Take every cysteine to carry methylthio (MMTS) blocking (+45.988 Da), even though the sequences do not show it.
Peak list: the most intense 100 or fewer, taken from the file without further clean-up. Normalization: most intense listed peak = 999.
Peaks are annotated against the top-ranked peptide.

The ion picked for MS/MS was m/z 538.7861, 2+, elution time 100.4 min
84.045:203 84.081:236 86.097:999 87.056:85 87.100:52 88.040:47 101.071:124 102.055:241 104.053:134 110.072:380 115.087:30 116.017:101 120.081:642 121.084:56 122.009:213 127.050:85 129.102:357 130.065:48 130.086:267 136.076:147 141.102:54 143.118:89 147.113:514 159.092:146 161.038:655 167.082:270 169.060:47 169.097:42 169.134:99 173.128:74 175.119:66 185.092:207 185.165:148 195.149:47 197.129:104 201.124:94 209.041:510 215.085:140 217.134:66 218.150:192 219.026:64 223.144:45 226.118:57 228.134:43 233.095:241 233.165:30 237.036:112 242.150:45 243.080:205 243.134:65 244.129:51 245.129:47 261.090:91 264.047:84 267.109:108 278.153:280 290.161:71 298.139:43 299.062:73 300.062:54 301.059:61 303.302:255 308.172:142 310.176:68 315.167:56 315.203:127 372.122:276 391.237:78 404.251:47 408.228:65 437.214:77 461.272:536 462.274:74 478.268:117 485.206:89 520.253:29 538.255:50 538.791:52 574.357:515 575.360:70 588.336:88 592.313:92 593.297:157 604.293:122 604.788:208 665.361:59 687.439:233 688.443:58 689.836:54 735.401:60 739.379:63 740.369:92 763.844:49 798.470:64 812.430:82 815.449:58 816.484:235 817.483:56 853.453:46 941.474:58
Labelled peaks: 84.045 [imm E-H2O] | 84.081 [imm K-NH3] | 86.097 [imm L/I] | 87.100 [imm L/I 13C] | 102.055 [a1] | 104.053 [imm M] | 129.102 [y1-H2O] | 130.086 [y1-NH3] | 147.113 [y1] | 201.124 [y2-NH3] | 218.150 [y2] | 226.118 [internal GSV-H2O] | 233.095 [a2] | 243.080 [b2-H2O] | 244.129 [internal GSV] | 261.090 [b2] | 315.167 [internal GSVA] | 372.122 [b3-H2O] | 404.251 [y4] | 461.272 [y5] | 462.274 [y5 13C] | 485.206 [b4-H2O] | 538.791 [p^2] | 574.357 [y6] | 575.360 [y6 13C] | 687.439 [y7] | 688.443 [y7 13C] | 798.470 [y8-H2O] | 816.484 [y8] | 817.483 [y8 13C]
First choice: EMELLGSVAK
Estimated probability: 0.99
Modified residues: none
Elemental formula: C46H81N11O16S
Calculated monoisotopic mass: 1075.5583 Da
Share of listed intensity explained: 43%
Bond coverage: 7 of 9
Source protein: Protein diaphanous homolog 3 (Diaph3, Q9Z207)
Residues: 1145-1154
Neutral mass: 1075.558 Da
Stretches of unproven order: E1-M2, S7-V8

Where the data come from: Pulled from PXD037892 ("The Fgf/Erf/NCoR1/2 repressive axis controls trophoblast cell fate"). Organism(s): Mus musculus. Experimental condition: strain: TSGFP trophoblast stem cell line; material: trophoblast stem cells; genotype: Tbl1x-3xFlag overexpression; treatment: PD0325901; dose: 3 µM; extract: anti-FLAG co-immunoprecipitation of nuclear extract, on-bead digest; method: Q Exactive HF. Proteins were subjected to digestion with trypsin. Fragmentation = HCD.